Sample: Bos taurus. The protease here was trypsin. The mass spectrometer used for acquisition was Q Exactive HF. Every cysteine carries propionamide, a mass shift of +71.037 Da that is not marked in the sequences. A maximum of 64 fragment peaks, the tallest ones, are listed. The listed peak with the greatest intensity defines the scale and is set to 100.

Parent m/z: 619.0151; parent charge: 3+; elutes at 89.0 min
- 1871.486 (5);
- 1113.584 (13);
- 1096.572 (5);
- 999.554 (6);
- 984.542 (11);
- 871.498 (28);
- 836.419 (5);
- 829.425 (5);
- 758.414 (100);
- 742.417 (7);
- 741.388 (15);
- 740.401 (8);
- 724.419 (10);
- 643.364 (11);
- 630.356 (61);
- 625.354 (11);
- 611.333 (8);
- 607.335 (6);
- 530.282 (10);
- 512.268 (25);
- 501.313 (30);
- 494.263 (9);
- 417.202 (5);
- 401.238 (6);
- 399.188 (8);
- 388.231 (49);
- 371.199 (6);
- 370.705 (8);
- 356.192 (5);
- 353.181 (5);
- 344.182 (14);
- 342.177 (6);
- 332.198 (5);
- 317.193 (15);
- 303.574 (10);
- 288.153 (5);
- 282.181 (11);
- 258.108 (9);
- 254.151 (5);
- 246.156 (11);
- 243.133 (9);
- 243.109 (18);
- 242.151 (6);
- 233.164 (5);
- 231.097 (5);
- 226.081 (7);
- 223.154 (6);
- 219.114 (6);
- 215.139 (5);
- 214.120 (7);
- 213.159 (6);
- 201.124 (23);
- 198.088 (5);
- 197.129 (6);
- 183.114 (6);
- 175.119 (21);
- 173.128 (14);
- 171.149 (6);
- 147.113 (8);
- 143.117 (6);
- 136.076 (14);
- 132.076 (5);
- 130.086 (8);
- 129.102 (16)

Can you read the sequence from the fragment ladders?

In neutral form, the 3+ precursor at m/z 619.0151 has a mass of 1854.023 Da.

Reading from the C-terminal end, the y series starts at water plus a proton (19.018):
y1 175.119: +156.101 = R
y2 246.156: +71.037 = A
y3 317.193: +71.037 = A
y4 388.231: +71.038 = A
y5 501.313: +113.082 = L/I
y6 630.356: +129.043 = E
y7 758.414: +128.058 = Q
y8 871.498: +113.084 = L/I
y9 999.554: +128.056 = Q
From: last y ion; to: whole peptide (MH+); difference: 855.48 = an unread stretch

The b series goes from the N-terminus, and its starting value is a proton (1.007):
b2 201.124: +200.117 = a gap, perhaps L/I + S, or T + V
b4 401.238: +200.114 = a gap, perhaps L/I + S, or T + V
b5 530.282: +129.044 = E
b6 643.364: +113.082 = L/I
b? 984.542: +341.178 = an unread stretch

Joining the ladders at b 643.364 and y 999.554: 213.12 = a gap, perhaps G + R, or N + V

Putting the steps together: [gap 200.117][gap 200.114]EL[gap 213.12]QLQELAAAR. This is not a full sequence. L stands for leucine or isoleucine, which have the same mass.

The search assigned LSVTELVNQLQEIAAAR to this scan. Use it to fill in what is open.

200.117: LS, 200.116 by calculation
200.114: VT, 200.116 by calculation
213.12: VN, 213.111 by calculation
Peptide mass: 1854.021 Da (calculated).

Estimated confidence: 0.99
Marked peaks:
mz,ion
173.13,a2
175.12,y1
183.11,b2-H2O
201.12,b2
213.16,int LV
214.12,int VN
215.14,int EL-CO
231.10,int TE
242.15,int QL
243.11,int NQ
243.13,int EL
246.16,y2
258.11,int QE
282.18,b3-H2O
288.15,int SVT
317.19,y3
342.18,int VNQ
344.18,int TEL
356.19,int NQL
370.71,y7-H2O(2+)
371.20,y4-NH3
388.23,y4
401.24,b4
501.31,y5
512.27,b5-H2O
530.28,b5
625.35,b6-H2O
630.36,y6
643.36,b6
724.42,b7-H2O
740.40,y7-H2O
741.39,y7-NH3
758.41,y7
871.50,y8
984.54,b9
999.55,y9
1096.57,y10-NH3